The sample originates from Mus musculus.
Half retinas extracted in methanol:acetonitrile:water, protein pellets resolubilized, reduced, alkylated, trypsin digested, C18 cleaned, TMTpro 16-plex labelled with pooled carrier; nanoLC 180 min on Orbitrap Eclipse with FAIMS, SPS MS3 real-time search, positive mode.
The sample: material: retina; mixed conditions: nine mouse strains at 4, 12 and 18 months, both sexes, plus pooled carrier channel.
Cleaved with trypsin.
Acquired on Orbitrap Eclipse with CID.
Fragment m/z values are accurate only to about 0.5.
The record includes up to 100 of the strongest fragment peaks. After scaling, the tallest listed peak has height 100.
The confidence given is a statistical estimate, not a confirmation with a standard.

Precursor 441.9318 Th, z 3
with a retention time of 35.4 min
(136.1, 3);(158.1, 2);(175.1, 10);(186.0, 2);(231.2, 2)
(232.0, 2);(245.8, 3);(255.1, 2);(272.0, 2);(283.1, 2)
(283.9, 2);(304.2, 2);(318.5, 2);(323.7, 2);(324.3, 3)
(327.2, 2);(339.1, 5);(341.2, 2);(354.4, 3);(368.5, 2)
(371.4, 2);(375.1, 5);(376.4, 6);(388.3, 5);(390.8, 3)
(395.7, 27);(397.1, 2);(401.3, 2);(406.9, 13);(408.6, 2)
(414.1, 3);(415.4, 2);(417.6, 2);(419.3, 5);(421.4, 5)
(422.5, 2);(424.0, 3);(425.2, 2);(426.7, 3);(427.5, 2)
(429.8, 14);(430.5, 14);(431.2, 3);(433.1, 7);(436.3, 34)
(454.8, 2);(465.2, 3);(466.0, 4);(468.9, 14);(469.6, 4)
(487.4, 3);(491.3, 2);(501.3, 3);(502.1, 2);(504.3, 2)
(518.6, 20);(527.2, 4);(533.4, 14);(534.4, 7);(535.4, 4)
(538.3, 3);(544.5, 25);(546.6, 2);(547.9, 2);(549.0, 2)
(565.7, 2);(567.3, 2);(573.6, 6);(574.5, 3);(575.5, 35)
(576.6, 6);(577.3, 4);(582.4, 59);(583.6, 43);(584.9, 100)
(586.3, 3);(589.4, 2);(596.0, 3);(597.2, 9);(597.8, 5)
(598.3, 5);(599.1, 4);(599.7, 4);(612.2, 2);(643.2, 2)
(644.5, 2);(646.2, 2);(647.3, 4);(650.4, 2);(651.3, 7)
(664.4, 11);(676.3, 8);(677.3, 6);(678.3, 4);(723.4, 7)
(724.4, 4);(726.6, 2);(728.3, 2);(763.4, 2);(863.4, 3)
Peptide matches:
1. (+304.21)-RGYVGVVNR (confidence 0.99)
Calculated mass: 1322.7744 Da
Share of listed intensity explained: 21%
Measured neutral mass: 1322.774 Da
Residues whose order the peaks leave open: R1-V4, V7-N8
Fragment matches: 175.1 = y1 | 388.3 = y3 | 487.4 = y4 | 544.5 = y5 | 468.9 = b6++ | 575.5 = b8++ | 518.6 = b2 or b7++ | 436.3 = p-H2O+++